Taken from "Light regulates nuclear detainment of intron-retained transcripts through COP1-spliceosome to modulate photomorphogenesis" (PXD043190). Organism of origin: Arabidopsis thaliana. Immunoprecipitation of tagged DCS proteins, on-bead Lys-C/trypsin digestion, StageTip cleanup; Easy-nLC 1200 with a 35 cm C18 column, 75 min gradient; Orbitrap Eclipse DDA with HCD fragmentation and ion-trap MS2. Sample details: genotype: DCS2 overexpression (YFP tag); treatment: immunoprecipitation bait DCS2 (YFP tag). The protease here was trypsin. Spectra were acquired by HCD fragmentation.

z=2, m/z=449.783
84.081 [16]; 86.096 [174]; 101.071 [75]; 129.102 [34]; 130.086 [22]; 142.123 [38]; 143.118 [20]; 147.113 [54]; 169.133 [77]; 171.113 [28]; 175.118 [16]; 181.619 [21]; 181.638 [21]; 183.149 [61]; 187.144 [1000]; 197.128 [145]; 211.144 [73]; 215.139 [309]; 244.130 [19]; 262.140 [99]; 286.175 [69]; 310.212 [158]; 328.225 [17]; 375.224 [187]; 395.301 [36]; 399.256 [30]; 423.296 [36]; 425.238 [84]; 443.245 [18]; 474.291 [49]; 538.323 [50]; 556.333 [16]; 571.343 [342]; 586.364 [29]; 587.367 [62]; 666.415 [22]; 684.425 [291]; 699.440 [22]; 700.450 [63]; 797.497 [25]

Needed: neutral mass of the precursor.
That works out to 897.551 Da: (m/z − 1.00728) × 2.

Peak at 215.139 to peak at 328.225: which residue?
That is a gap of 113.086, so it matches leucine or isoleucine (L/I) (residue mass 113.084).

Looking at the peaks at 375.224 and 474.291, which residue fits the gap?
For a gap of 99.067, the match is valine (V), with residue mass 99.068.

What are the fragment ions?
84.081 → imm(K-NH3)
86.096 → imm(L/I)
129.102 → y1-H2O
130.086 → y1-NH3
147.113 → y1
183.149 → int. LP-CO
187.144 → a2
197.128 → b2-H2O
211.144 → int. LP
215.139 → b2
244.130 → y2-H2O
262.140 → y2
286.175 → y5++
310.212 → b3-H2O
328.225 → b3
375.224 → y3
399.256 → y7++
423.296 → int. ILPV
425.238 → int. PVID
474.291 → y4
571.343 → y5
666.415 → y6-H2O
684.425 → y6

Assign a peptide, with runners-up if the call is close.
TILPVIDK (secure)

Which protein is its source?
Glycolipid transfer protein 1 (GLTP1, O22797), residues 34 to 41.